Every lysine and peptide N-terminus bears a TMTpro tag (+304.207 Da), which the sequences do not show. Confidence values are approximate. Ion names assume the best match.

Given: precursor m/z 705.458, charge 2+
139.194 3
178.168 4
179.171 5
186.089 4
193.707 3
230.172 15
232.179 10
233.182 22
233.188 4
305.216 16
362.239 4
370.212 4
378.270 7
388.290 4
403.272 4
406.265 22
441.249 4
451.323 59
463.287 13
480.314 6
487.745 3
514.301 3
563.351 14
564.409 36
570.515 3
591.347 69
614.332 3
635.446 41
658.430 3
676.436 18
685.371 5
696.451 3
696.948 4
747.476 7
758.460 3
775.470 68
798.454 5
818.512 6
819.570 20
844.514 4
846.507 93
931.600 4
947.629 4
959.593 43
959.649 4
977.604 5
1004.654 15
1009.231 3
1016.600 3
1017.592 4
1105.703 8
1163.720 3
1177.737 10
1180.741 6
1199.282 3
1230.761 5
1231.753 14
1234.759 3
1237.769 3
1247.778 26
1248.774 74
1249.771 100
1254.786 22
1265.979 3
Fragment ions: 451.323 y1+; 564.409 y2+; 635.446 y3+; 819.570 y5+; 947.629 y6+; 1004.654 y7+; 406.265 b1+; 463.287 b2+; 591.347 b3+; 775.470 b5+; 846.507 b6+; 959.593 b7+; 378.270 a1+; 563.351 a3+; 747.476 a5+; 818.512 a6+; 931.600 a7+; 696.451 precursor-H2O++; 696.948 precursor-NH3++; 186.089 internal GQ; 370.212 internal GQLA; 305.216 whole tag
Interpretation: TGQLAAIK (prob. 98%)
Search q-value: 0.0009 | Order taken from the database: L4-A5

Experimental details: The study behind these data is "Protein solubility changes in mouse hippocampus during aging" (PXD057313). Species sampled: Mus musculus. The sample: run type: fraction series; material: hippocampus; fraction: 8. Peptides were produced with trypsin as the protease. Instrument and fragmentation method: Orbitrap Exploris 480, HCD.